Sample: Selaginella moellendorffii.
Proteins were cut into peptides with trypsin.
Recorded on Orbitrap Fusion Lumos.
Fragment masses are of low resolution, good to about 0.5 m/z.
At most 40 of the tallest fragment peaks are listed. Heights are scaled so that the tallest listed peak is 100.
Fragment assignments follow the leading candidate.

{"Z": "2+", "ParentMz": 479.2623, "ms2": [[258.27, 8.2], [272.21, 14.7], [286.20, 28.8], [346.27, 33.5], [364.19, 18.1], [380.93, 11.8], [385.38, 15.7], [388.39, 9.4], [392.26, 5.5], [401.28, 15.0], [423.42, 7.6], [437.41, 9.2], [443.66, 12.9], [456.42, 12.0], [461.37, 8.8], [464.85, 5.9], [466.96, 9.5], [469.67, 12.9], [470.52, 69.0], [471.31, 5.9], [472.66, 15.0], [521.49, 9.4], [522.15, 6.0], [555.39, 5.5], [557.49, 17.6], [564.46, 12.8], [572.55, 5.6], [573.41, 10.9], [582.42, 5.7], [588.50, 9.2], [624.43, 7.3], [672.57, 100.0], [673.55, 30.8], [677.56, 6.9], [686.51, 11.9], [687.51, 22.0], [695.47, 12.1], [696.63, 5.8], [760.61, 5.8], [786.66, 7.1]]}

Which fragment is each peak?
  258.27 a2
  272.21 y2
  286.20 b2
  385.38 y3
  401.28 b3
  456.42 y4
  470.52 precursor-H2O++
  555.39 b5-H2O
  557.49 y5
  573.41 b5
  672.57 y6
  673.55 y6 iso1
  686.51 b6

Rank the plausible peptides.
1) VWDTALPR - 0.99

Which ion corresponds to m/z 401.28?
The m/z 401.28 peak is b3, meaning the first 3 residues (VWD), charge 1+.

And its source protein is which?
Peroxin-7 (SELMODRAFT_93279, D8RH79), residues 86 to 93; the same sequence is also encoded elsewhere (other genes: 1).